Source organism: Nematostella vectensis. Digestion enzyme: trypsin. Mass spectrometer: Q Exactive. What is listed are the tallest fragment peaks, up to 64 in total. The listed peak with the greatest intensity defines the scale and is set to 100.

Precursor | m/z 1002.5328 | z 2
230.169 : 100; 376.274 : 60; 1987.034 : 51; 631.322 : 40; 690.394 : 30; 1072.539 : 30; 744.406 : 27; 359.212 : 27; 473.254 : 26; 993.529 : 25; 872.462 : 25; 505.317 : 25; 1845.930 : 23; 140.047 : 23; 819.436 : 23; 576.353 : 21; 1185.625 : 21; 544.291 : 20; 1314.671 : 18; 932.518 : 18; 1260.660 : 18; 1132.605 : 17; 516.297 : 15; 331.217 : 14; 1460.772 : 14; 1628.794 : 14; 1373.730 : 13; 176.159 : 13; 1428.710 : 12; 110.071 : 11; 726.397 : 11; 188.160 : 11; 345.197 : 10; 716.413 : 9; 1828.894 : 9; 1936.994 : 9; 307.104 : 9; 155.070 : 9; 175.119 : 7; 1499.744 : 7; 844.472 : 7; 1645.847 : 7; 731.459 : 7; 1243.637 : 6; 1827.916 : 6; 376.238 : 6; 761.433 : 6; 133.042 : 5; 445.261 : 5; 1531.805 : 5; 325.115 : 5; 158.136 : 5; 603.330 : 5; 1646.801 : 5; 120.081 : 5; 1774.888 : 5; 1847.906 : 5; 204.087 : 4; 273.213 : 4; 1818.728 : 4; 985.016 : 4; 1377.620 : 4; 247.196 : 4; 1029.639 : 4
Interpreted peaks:
mz,ion
230.169,whole tag
331.217,a1
359.212,b1
376.274,y1
445.261,a2
473.254,b2
505.317,y2
516.297,a3
544.291,b3
576.353,y3
603.330,a4
631.322,b4
690.394,y4
716.413,a5
726.397,b5-H2O
744.406,b5
819.436,y5
844.472,a6
872.462,b6
932.518,y6
993.529,prec-H2O 2+
1072.539,b8
1132.605,y8
1185.625,b9
1243.637,y9-NH3
1260.660,y9
1314.671,b10
1373.730,y10
1428.710,b11
1460.772,y11
1499.744,b12
1531.805,y12
1628.794,b13
1645.847,y13
Interpretation: (tmt)-ENASLQEALENAEK(tmt) (confidence 99%)
Modifications: a TMT 6/10/11-plex tag on the N-terminus and a TMT 6/10/11-plex tag on K14
Formula: C79[13C]8H144N20[15N]2O31
Error: -3.3 ppm
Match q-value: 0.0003